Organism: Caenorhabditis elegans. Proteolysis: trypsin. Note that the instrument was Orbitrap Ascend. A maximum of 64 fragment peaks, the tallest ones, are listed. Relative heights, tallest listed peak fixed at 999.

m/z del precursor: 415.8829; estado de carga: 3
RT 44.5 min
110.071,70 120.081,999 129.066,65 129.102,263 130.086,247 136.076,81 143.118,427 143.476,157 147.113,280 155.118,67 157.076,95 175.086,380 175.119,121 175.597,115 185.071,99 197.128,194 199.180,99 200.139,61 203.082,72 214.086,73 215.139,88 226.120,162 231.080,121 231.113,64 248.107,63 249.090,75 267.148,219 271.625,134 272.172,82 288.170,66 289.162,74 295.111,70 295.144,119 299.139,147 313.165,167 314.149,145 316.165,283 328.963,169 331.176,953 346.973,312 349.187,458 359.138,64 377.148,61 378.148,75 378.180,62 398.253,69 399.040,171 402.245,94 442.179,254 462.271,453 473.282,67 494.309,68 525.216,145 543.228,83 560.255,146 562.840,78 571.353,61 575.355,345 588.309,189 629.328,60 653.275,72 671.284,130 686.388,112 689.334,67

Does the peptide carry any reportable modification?
Yes, namely oxidation on M3 and oxidation on W8.

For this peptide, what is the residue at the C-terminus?
Lysine, K.

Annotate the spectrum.
y1+ +K 147.113 | y2+ +W(+15.99) 349.187 | y3+ +I 462.271 | y4+ +I 575.355 | b2+ +FF 295.144 | b3+ +M(+15.99) 442.179 | b4+ +T 543.228 | b5+ +Q 671.284 | y1-H2O+ 129.102 | y1-NH3+ 130.086 | y2-H2O+ 331.176 | y5-NH3+ 686.388 | b3-CH4SO+ 378.180 | b4-H2O+ 525.216 | b5-H2O+ 653.275 | a2+ 267.148 | internal M(+15.99)TQ-H2O 359.138 | internal M(+15.99)TQ 377.148 | F immonium 120.081

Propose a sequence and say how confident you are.
FFM(+15.99)TQIIW(+15.99)K (90%)